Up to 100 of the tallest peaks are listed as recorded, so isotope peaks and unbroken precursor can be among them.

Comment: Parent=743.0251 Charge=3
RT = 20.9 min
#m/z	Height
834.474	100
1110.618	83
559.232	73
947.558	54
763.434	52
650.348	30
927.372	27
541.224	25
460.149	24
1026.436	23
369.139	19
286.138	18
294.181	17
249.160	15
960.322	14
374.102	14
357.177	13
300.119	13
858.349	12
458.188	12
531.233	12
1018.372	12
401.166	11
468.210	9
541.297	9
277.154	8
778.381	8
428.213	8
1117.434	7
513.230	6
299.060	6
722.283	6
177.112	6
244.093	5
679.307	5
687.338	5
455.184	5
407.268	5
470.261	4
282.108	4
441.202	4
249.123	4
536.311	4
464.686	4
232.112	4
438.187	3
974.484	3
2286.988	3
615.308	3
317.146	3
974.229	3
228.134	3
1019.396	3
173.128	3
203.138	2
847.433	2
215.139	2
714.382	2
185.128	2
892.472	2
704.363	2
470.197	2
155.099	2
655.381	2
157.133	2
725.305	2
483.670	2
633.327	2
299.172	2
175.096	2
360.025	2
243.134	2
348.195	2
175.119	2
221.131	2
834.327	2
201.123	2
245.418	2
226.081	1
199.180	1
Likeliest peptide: [+57.0215]-IDDGTPSDC[+57.0215]VYLAINELFK (prob. 75%)
Measured neutral mass: 2226.053 Da
Matched peaks: y2 +FK at 294.18, y3 +L at 407.27, y4 +E at 536.31, y5 +N at 650.35, y6 +I at 763.43, y7 +A at 834.47, y8 +L at 947.56, y9 +Y at 1110.62, b2 +[+57.0215]-ID at 286.14, b3 +D at 401.17, b4 +G at 458.19, b5 +T at 559.23, b8 +PSD at 858.35, b9 +C[+57.0215] at 1018.37, b10 +V at 1117.43, y2-NH3 at 277.15, y5-NH3 at 633.33, b5-H2O at 541.22, b7-H2O at 725.31, int LA-CO at 157.13, int LA at 185.13, int EL-CO at 215.14, int NE-H2O at 226.08, int IN at 228.13, int EL at 243.13, int NE at 244.09, int PSD-H2O at 282.11, int AIN at 299.17, int PSD at 300.12, int INE at 357.18, int AINE at 428.21, int PSDC[+57.0215] at 460.15, int INEL at 470.26, int PSDC[+57.0215]VY at 722.28

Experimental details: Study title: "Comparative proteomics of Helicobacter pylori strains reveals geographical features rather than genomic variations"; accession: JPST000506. The digestion used trypsin.